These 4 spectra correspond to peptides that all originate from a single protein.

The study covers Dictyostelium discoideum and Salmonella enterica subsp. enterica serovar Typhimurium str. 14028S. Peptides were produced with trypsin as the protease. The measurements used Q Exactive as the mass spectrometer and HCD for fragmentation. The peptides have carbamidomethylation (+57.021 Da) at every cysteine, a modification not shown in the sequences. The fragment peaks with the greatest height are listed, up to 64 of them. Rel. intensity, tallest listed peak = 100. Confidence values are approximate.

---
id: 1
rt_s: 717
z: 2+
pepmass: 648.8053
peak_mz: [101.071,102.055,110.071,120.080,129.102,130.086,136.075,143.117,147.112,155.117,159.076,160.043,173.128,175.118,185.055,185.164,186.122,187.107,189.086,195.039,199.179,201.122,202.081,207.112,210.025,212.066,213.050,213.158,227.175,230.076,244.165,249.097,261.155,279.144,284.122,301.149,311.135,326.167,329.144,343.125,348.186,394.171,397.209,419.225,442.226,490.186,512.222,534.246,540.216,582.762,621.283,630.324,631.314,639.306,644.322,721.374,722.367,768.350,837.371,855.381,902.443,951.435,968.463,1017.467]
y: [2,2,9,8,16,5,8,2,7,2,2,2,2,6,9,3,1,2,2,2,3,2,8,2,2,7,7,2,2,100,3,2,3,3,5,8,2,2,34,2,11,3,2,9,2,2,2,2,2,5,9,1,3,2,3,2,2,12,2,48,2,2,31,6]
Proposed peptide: DNVLSFSDASNK (99%)
Identified fragments: 120.08 = F immonium, 129.10 = y1-H2O, 130.09 = y1-NH3, 147.11 = y1, 159.08 = int AS, 173.13 = int LS-CO, 185.16 = int VL-CO, 201.12 = int LS, 202.08 = a2, 212.07 = b2-H2O, 213.05 = b2-NH3, 213.16 = int VL, 230.08 = b2, 261.16 = y2, 301.15 = a3, 311.14 = b3-H2O, 329.14 = b3, 348.19 = y3, 419.23 = y4, 442.23 = b4, 534.25 = y5, 621.28 = y6, 768.35 = y7, 837.37 = y8-H2O, 855.38 = y8, 951.44 = y9-NH3, 968.46 = y9

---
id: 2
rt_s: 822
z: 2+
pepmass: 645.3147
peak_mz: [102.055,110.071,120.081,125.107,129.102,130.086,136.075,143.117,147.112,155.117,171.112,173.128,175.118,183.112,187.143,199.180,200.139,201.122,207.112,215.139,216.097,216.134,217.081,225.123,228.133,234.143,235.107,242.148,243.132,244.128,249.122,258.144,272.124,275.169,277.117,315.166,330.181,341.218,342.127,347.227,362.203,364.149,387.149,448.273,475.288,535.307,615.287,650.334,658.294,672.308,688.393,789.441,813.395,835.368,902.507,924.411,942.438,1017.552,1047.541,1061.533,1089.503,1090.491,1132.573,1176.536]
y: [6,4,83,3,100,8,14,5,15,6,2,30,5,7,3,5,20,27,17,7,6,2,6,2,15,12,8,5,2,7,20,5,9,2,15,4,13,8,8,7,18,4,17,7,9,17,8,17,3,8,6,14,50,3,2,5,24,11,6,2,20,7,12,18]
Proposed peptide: LSFEYDSTLSK (99%)
Identified fragments: 102.06 = E immonium, 120.08 = F immonium, 129.10 = y1-H2O, 130.09 = y1-NH3, 136.08 = Y immonium, 147.11 = y1, 173.13 = a2, 183.11 = b2-H2O, 187.14 = int TL-CO, 201.12 = b2, 207.11 = int SF-CO, 215.14 = int TL, 216.13 = y2-H2O, 234.14 = y2, 235.11 = int SF, 249.12 = int FE-CO, 277.12 = int FE, 330.18 = b3-H2O, 347.23 = y3, 364.15 = int SFE, 448.27 = y4, 535.31 = y5, 650.33 = y6, 813.40 = y7, 942.44 = y8, 1089.50 = y9, 1176.54 = y10

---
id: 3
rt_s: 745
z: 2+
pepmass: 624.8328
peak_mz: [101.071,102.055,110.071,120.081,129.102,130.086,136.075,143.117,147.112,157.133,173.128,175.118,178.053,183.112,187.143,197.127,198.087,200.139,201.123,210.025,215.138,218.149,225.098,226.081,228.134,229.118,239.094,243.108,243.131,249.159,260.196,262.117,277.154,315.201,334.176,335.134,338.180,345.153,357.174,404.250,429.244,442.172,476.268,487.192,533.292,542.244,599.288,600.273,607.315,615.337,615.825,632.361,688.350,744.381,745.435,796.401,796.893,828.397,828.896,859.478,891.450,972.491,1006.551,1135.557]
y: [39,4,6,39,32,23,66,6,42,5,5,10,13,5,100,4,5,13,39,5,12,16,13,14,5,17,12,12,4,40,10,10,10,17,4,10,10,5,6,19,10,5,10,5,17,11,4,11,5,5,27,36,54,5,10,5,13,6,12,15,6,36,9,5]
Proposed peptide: QNFNIVEGSIK (99%)
Identified fragments: 101.07 = a1, 102.06 = E immonium, 120.08 = F immonium, 129.10 = y1-H2O, 130.09 = y1-NH3, 147.11 = y1, 225.10 = b2-H2O, 226.08 = b2-NH3, 243.11 = b2, 260.20 = y2, 404.25 = y4, 487.19 = b4-NH3, 533.29 = y5, 599.29 = b5-H2O, 600.27 = b5-NH3, 615.34 = y6-NH3, 615.83 = parent-H2O 2+, 632.36 = y6, 745.44 = y7, 828.40 = b7-NH3, 859.48 = y8, 1006.55 = y9

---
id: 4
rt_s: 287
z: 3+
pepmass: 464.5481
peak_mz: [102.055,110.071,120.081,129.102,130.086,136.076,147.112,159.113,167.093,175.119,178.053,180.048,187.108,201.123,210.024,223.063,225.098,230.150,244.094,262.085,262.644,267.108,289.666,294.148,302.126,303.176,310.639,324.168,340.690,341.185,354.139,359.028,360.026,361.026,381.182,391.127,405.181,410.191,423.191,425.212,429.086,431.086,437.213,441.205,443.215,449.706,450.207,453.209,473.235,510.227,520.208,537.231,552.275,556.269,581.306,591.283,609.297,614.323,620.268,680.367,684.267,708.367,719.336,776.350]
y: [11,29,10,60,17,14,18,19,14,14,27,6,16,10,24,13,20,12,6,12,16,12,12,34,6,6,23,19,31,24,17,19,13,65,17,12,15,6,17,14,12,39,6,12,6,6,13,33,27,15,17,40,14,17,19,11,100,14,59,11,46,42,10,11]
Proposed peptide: VSHEVGVM(+15.99)NEM(+15.99)K (99%)
Identified fragments: 102.06 = E immonium, 110.07 = H immonium, 129.10 = y1-H2O, 130.09 = y1-NH3, 147.11 = y1, 159.11 = a2, 187.11 = b2, 230.15 = y2-CH4SO, 294.15 = y2, 324.17 = b3, 354.14 = int SHE, 391.13 = int M(+15.99)NE, 405.18 = y3-H2O, 423.19 = y3, 425.21 = a4, 443.22 = parent-CH4SO 3+, 453.21 = b4, 473.24 = y4-CH4SO, 520.21 = y4-NH3, 537.23 = y4, 552.28 = b5, 581.31 = a6, 591.28 = b6-H2O, 609.30 = b6, 620.27 = y5-CH4SO, 680.37 = a7, 684.27 = y5, 708.37 = b7, 719.34 = y6-CH4SO

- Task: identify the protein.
  Neutral alpha-glucosidase AB (modA, Q94502, Dictyostelium discoideum).

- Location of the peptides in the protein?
  VSHEVGVMNEMK (43-54), QNFNIVEGSIK (57-67), DNVLSFSDASNK (868-879), LSFEYDSTLSK (914-924).

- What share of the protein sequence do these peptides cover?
  The sequence coverage is 46 of 943 residues, equal to 5%.